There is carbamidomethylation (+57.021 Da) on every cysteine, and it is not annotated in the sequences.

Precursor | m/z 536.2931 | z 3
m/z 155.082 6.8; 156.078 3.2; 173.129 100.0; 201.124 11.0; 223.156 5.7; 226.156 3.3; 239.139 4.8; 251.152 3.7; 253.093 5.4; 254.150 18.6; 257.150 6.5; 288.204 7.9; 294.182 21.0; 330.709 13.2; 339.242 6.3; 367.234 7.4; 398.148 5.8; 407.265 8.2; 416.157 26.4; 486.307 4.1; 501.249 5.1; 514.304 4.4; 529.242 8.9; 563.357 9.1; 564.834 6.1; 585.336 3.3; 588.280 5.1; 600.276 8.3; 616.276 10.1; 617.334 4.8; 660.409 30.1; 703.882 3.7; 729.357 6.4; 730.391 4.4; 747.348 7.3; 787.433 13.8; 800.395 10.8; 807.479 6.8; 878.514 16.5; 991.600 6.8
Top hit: SLYDHIAFPGVIFK
Assignment confidence: firm, 99%
Modifications: none; Calculated monoisotopic mass: 1605.8555 Da; Intensity explained: 80%; Species: Bombyx mori; Measured neutral mass: 1605.857 Da
Fragment assignments: 155.082 PG internal; 173.129 a2; 201.124 b2; 223.156 HI-CO internal; 251.152 HI internal; 253.093 DH internal; 254.150 PGV internal; 294.182 y2; 330.709 y6 2+; 367.234 PGVI internal; 407.265 y3; 416.157 YDH internal; 514.304 PGVIF internal; 529.242 LYDH internal; 563.357 y5; 564.834 y10 2+; 588.280 a5; 616.276 b5; 660.409 y6; 703.882 y12 2+; 729.357 b6; 800.395 b7; 807.479 y7; 878.514 y8; 991.600 y9

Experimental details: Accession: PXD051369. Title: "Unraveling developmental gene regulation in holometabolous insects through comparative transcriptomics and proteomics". The analysed material came from Bombyx mori. The proteins underwent trypsin digestion. Tandem mass spectra were obtained on Orbitrap Exploris 480 by means of HCD fragmentation.